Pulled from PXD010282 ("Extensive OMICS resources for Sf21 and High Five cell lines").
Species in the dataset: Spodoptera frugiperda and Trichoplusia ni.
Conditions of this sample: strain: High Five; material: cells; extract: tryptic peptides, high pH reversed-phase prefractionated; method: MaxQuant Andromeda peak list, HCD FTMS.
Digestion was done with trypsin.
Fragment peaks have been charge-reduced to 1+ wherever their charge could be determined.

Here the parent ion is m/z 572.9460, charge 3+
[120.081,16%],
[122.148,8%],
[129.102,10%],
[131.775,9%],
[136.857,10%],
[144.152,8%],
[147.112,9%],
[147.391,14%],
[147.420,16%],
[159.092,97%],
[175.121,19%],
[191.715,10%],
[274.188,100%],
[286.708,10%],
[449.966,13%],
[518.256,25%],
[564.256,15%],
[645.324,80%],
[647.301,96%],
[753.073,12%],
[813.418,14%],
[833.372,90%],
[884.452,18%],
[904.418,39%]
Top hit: FPESALPAAWEEDVR (confidence 99%)
Mods: none | Elemental formula: C78H113N19O25 | Calculated mass: 1715.8155 Da | Mass error: +0.4 ppm | Cleavages seen: 7 of 14 | Precursor neutral mass: 1715.816 Da | Order not shown by the fragments: F1-L6, P7-A8, E12-D13
Fragment annotation: 120.081 (imm F), 159.092 (imm W), 175.121 (y1), 274.188 (y2), 518.256 (y4), 645.324 (b6), 647.301 (y5), 813.418 (b8), 833.372 (y6), 884.452 (b9), 904.418 (y7)